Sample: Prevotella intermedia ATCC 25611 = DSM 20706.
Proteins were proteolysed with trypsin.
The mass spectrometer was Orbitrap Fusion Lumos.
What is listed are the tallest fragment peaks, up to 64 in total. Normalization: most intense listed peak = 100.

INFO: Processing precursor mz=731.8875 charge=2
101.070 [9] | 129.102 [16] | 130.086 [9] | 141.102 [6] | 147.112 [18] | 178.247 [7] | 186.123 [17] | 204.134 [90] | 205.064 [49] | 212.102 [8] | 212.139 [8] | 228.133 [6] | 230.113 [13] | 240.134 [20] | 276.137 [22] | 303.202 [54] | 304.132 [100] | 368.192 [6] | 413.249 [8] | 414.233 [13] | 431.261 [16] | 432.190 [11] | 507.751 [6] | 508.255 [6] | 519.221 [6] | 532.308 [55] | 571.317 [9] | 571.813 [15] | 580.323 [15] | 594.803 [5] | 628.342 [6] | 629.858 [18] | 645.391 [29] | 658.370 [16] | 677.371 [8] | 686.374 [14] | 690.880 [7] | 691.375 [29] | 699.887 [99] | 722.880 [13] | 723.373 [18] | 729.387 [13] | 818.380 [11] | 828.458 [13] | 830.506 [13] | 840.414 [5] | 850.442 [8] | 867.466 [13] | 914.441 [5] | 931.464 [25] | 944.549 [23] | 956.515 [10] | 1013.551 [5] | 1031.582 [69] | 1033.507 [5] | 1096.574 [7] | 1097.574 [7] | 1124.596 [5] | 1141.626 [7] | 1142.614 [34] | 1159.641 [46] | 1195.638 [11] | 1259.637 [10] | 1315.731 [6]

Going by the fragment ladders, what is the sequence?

The precursor ion (m/z 731.8875, charge 2+) has a neutral mass of 1461.760 Da.

Here is the y series, read from the C-terminus and starting from water plus a proton (19.018):
y1 147.112: +128.094 = K
y2 204.134: +57.022 = G
y3 303.202: +99.068 = V
y4 431.261: +128.059 = Q
y5 532.308: +101.047 = T
y6 645.391: +113.083 = L/I
y7 830.506: +185.115 = K(+57.02)
y8 944.549: +114.043 = N
y9 1031.582: +87.033 = S
y10 1159.641: +128.059 = Q
y? 1315.731: +156.090 = possibly R, or G + V
The last y ion falls 147.04 short of MH+, which corresponds to M(+15.99)

We read the b series from the N-terminus, starting from a proton (1.007):
b2 205.064: +204.057 = possibly G + M(+15.99)
b3 304.132: +99.068 = V
b4 432.190: +128.058 = Q
b5 519.221: +87.031 = S
b7 818.380: +299.159 = possibly L/I + W
b8 931.464: +113.084 = L/I
b? 1259.637: +328.173 = an open gap
Last b ion to whole peptide (MH+, less water): 185.12 = possibly G + K

The complement of y 1315.731 lies 57.02 from b 205.064: G

For the matched peptide, M[Oxidation]GVQSNK[Carbamidomethyl]ITQVGK, the calculated mass is 1461.761 Da. Caveat: nothing in these steps tells L from I.

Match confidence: 90%
Assigned peaks: imm Q = 101.07 | y1-H2O = 129.10 | y1-NH3 = 130.09 | y1 = 147.11 | y2-H2O = 186.12 | y2 = 204.13 | b2 = 205.06 | TQ-H2O internal = 212.10 | VQ internal = 228.13 | TQ internal = 230.11 | b3-CH4SO = 240.13 | a3 = 276.14 | y3 = 303.20 | b3 = 304.13 | b4-CH4SO = 368.19 | y4-H2O = 413.25 | y4-NH3 = 414.23 | y4 = 431.26 | b4 = 432.19 | b9-H2O++ = 507.75 | b9-H2O++ isotope = 508.26 | b5 = 519.22 | y5 = 532.31 | y10-H2O++ = 571.32 | y10-NH3++ = 571.81 | y10++ = 580.32 | y11++ = 629.86 | y6 = 645.39 | y12++ = 658.37 | p-CH4SO++ = 699.89 | p-H2O++ = 722.88 | p-NH3++ = 723.37 | b7 = 818.38 | y7 = 830.51 | b8-CH4SO = 867.47 | b8-NH3 = 914.44 | b8 = 931.46 | y8 = 944.55 | y9 = 1031.58 | b10-CH4SO = 1096.57 | b10-CH4SO isotope = 1097.57 | y10-H2O = 1141.63 | y10-NH3 = 1142.61 | y10 = 1159.64 | b11-CH4SO = 1195.64 | b11 = 1259.64 | y12 = 1315.73